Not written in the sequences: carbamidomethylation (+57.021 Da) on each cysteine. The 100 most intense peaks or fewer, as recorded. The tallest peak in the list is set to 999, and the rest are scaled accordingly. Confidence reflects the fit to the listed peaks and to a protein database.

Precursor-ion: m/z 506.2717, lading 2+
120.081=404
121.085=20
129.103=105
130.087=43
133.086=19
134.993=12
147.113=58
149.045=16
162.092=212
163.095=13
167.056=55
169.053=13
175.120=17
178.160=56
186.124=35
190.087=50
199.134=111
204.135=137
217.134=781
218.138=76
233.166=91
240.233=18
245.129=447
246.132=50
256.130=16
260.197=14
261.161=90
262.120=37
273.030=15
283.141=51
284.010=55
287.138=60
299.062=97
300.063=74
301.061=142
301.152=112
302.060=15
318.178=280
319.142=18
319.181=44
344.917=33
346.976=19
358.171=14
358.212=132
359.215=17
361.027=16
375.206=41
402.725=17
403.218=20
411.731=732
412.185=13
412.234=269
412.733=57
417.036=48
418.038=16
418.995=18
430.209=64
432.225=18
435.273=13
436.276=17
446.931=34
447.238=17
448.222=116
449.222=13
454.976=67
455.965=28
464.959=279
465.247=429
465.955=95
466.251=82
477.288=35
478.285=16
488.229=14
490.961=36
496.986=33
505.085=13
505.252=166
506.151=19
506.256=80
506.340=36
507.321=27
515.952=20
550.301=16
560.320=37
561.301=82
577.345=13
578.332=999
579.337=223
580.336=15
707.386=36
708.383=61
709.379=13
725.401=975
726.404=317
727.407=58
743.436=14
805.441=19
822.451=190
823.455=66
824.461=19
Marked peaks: 120.081 F immonium, 121.085 F immonium iso1, 129.103 y1-H2O, 130.087 y1-NH3, 147.113 y1, 162.092 a1, 163.095 a1 iso1, 186.124 y2-H2O, 190.087 b1, 204.135 y2, 217.134 PF-CO internal, 218.138 PF-CO internal iso1, 233.166 FL-CO internal, 245.129 PF internal, 246.132 PF internal iso1, 261.161 FL internal, 262.120 FN internal, 287.138 b2, 301.152 y3-NH3, 318.178 y3, 319.142 FNG internal, 319.181 y3 iso1, 358.212 PFL internal, 359.215 PFL internal iso1, 375.206 LFN internal, 403.218 y7-NH3^2+, 411.731 y7^2+, 412.234 y7^2+ iso1, 412.733 y7^2+ iso2, 432.225 LFNG internal, 447.238 y4-H2O, 448.222 y4-NH3, 449.222 y4-NH3 iso1, 465.247 y4, 466.251 y4 iso1, 561.301 y5-NH3, 578.332 y5, 579.337 y5 iso1, 580.336 y5 iso2, 725.401 y6, 726.404 y6 iso1, 727.407 y6 iso2, 822.451 y7, 823.455 y7 iso1, 824.461 y7 iso2
Peptide matches:
1. [Acetyl]-FPFLFNGK (70%)
2. [Acetyl]-FPFIFNGK (30%)
The I/L forms fit the peaks equally well.
Neutral mass: 1010.529 Da

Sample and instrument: The sample is from Homo sapiens. The digestion used trypsin. Fragmentation | HCD.